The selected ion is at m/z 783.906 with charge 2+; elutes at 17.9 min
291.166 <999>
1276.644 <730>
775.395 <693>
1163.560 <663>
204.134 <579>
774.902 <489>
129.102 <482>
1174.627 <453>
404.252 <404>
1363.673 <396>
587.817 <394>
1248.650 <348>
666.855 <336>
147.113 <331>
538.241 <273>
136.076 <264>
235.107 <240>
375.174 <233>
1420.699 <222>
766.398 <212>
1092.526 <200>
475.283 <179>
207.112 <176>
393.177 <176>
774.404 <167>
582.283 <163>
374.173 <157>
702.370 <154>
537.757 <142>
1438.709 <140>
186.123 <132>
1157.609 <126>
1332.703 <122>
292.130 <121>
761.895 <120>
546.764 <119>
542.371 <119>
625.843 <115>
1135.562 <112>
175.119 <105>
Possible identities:
* YAGTPFRNNAALSGK: 99%
Calculated monoisotopic mass: 1565.7950 Da | Matched intensity: 87% | Bond coverage: 10 of 14 | Protein: Mg chelatase, subunit ChlI (Amuc_0788, B2UQ87) | Taxon: Akkermansia muciniphila | Observed mass: 1565.797 Da
Marked peaks: 129.102 -> y1-H2O; 136.076 -> Imm-Y; 147.113 -> y1; 186.123 -> y2-H2O; 204.134 -> y2; 207.112 -> a2; 235.107 -> b2; 291.166 -> y3; 292.130 -> b3; 393.177 -> b4; 404.252 -> y4; 475.283 -> y5; 537.757 -> b10-H2O 2+; 546.764 -> b10 2+; 582.283 -> b11 2+; 587.817 -> y11 2+; 666.855 -> y13 2+; 702.370 -> y14 2+; 774.404 -> y8; 774.902 -> prec-H2O 2+; 775.395 -> prec-NH3 2+; 1092.526 -> b10; 1135.562 -> a11; 1157.609 -> y11-NH3; 1163.560 -> b11; 1174.627 -> y11; 1248.650 -> a12; 1276.644 -> b12; 1332.703 -> y13; 1363.673 -> b13; 1420.699 -> b14

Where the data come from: The sample was obtained from Akkermansia muciniphila ATCC BAA-835. Digestion protease: trypsin. The instrument was Orbitrap Exploris 480, and the fragmentation method was HCD.